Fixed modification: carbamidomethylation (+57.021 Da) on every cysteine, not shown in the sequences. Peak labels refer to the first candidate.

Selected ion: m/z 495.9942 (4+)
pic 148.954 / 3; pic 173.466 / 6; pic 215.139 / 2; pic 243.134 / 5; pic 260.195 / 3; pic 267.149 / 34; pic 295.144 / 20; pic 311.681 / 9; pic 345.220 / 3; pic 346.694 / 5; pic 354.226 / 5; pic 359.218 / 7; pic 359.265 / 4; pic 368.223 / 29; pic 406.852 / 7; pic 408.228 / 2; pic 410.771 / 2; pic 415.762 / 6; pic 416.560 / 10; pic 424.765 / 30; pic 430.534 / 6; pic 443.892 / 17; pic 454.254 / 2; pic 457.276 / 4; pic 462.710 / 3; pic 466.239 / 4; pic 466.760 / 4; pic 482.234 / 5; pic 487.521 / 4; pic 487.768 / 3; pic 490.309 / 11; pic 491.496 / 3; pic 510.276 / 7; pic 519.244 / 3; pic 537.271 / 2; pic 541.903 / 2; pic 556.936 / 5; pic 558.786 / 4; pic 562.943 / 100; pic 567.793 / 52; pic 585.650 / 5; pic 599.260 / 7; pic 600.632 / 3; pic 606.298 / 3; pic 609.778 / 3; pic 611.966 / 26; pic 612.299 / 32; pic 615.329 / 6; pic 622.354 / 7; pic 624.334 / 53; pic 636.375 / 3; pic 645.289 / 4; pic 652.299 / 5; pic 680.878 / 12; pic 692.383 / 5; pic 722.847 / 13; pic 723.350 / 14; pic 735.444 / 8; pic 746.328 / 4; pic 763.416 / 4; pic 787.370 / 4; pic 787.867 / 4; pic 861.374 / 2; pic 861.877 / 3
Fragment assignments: 260.195 is y2, 359.265 is y3, 692.383 is y5, 346.694 is y5^2+, 763.416 is y6, 443.892 is y11^3+, 722.847 is y12^2+, 482.234 is y12^3+, 787.370 is y13^2+, 562.943 is y14^3+, 611.966 is y15^3+, 295.144 is b2, 408.228 is b3, 537.271 is b4, 652.299 is b5, 609.778 is b10^2+, 406.852 is b10^3+, 645.289 is b11^2+, 430.534 is b11^3+, 267.149 is a2, 491.496 is precursor-H2O^4+, 215.139 is internal-LE-CO, 243.134 is internal-LE, 612.299 is y15^3+ isotope, 723.350 is y12^2+ isotope, 787.867 is y13^2+ isotope
Top candidate: FFLEN(+0.98)GKHDEAWM(+15.99)VLK (60%) or FFLEN(+0.98)GKHDEAW(+15.99)MVLK (35%)
The doubt is over which residue is modified.
Source protein: Synaptic vesicle glycoprotein 2A (Sv2a, Q9JIS5)
Location: 360-375
Taxon: Mus musculus
Precursor neutral mass: 1979.948 Da

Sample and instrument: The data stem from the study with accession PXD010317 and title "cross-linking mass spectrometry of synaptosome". Taxon: Mus musculus. Recorded for this sample: run type: fraction series; strain: C57BL/6; material: hippocampus; extract: synaptosome fraction; treatment: DSSO cross-linking; fraction: SCX fraction 18. The proteins had been digested by trypsin. Fragmentation by CID; spectra measured on LTQ Orbitrap Elite.